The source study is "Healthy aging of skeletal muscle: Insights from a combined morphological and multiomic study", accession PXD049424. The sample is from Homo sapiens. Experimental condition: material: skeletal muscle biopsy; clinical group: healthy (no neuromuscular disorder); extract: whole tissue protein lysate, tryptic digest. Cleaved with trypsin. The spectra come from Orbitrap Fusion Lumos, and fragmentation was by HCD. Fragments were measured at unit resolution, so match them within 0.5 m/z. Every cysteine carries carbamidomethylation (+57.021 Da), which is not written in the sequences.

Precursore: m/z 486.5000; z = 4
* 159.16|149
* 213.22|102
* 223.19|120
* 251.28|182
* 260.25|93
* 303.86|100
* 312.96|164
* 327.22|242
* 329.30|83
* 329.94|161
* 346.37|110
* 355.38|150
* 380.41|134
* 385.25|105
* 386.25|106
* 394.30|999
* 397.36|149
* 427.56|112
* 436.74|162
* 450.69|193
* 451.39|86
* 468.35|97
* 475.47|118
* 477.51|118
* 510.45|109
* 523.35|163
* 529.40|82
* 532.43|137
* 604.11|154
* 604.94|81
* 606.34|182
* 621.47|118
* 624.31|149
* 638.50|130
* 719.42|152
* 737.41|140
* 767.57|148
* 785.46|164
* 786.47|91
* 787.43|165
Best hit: [Formyl]-GHYHTIPDNLEQLHLK
Est. probability: 85%
Other possibilities: something unlisted (prob. 15%)
Modifications: formylation on the N-terminus
Formula: C87H131N25O26
Matched intensity: 38%
Bonds covered: 11 of 15
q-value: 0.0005
From protein: Nebulin (NEB, P20929)
Residues: 7577-7592
Species: Homo sapiens
Order taken from the database: G1-H2, H4-T5, P7-D8, L15-K16
Identified fragments:
m/z 260.25: y2 +LK
m/z 397.36: y3 +H
m/z 510.45: y4 +L
m/z 638.50: y5 +Q
m/z 767.57: y6 +E
m/z 604.11: y10++
m/z 223.19: b2 +[Formyl]-GH
m/z 386.25: b3 +Y
m/z 624.31: b5 +HT
m/z 312.96: b5++
m/z 737.41: b6 +I
m/z 475.47: b8++ +PD
m/z 532.43: b9++ +N
m/z 621.47: y5-NH3
m/z 606.34: b5-H2O
m/z 719.42: b6-H2O
m/z 523.35: b4 or b9-H2O++